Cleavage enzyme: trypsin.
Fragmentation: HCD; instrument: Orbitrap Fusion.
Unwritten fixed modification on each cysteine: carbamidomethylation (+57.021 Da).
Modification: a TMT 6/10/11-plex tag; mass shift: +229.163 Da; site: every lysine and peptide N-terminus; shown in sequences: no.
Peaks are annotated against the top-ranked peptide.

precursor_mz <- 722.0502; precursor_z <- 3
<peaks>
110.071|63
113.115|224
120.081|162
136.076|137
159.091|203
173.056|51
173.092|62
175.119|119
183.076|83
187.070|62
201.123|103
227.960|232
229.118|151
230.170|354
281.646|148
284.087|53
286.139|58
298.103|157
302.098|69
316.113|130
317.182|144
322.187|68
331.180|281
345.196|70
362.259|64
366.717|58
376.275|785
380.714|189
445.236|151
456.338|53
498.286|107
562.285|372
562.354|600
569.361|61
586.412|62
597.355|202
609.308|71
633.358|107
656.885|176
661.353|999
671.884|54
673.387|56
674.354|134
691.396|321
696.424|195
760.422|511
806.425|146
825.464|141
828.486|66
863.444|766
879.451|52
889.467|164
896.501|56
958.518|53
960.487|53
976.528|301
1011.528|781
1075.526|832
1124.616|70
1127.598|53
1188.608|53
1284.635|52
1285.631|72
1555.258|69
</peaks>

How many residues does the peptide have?
It contains 15 residues.

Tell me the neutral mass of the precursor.
Using (m/z − 1.00728) × 3, the mass is 2163.129 Da.

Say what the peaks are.
mz,ion
376.275,y1 +K
562.354,y2 +W
691.396,y3 +E
806.425,y4 +D
863.444,y5 +G
976.528,y6 +L
562.285,b3 +M[Oxidation]GQ
661.353,b4 +V
760.422,b5 +V
889.467,b6 +E
1075.526,b8 +AD
1188.608,b9 +I
673.387,y3-H2O
958.518,y6-H2O
498.286,b3-CH4SO
597.355,b4-CH4SO
696.424,b5-CH4SO
825.464,b6-CH4SO
896.501,b7-CH4SO
1011.528,b8-CH4SO
1124.616,b9-CH4SO
633.358,a4
173.056,int. GD
187.070,int. AD
201.123,int. VE-CO
229.118,int. VE
284.087,int. GDE-H2O
286.139,int. LGD
298.103,int. EAD-H2O
302.098,int. GDE
316.113,int. EAD
159.091,imm W
230.170,intact tag

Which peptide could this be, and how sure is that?
M[Oxidation]GQVVEADILGDEWK, high

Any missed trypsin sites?
There are none.

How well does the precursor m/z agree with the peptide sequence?
The error is 0.0 ppm relative to the theoretical m/z of 722.0502.

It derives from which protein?
Small ribosomal subunit protein eS6 (RpS6, P29327), residues 32 to 46 (shared; other genes: 1).